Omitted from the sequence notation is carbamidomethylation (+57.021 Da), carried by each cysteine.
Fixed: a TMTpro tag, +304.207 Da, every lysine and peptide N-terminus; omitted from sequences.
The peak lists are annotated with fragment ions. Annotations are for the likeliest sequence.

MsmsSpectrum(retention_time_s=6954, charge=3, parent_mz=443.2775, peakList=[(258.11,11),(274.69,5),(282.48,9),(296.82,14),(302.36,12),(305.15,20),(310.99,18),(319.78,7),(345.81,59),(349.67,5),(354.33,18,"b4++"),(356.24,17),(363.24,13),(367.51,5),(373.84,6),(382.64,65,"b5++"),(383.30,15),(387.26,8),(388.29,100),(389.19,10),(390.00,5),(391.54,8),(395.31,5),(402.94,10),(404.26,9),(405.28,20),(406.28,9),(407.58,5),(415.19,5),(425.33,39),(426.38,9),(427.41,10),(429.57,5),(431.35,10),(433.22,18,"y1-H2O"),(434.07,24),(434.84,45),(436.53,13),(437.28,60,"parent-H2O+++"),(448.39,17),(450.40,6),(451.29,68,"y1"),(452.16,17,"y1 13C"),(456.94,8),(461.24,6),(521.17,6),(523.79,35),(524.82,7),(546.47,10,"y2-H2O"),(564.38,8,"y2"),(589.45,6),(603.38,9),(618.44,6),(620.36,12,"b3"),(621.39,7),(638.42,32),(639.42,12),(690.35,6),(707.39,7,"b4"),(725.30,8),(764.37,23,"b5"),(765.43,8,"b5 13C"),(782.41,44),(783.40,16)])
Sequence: IMASGIK
Conf.: 50%
Not ruled out: ASPFGIK (prob. 45%)
Measured neutral mass: 1326.811 Da

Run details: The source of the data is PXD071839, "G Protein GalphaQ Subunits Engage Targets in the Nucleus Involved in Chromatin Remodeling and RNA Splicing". The sample comes from Homo sapiens. Sample details: strain: HEK293A; material: cells; extract: streptavidin pulldown of biotinylated proteins; multiplexed conditions: Galphaq(Q209L)-TurboID, Galphaq(wild type)-TurboID, TurboID-CaaX control. The peptides result from digestion with trypsin. Recorded with CID fragmentation (instrument: Orbitrap Fusion). Fragment masses are of low resolution, good to about 0.5 m/z.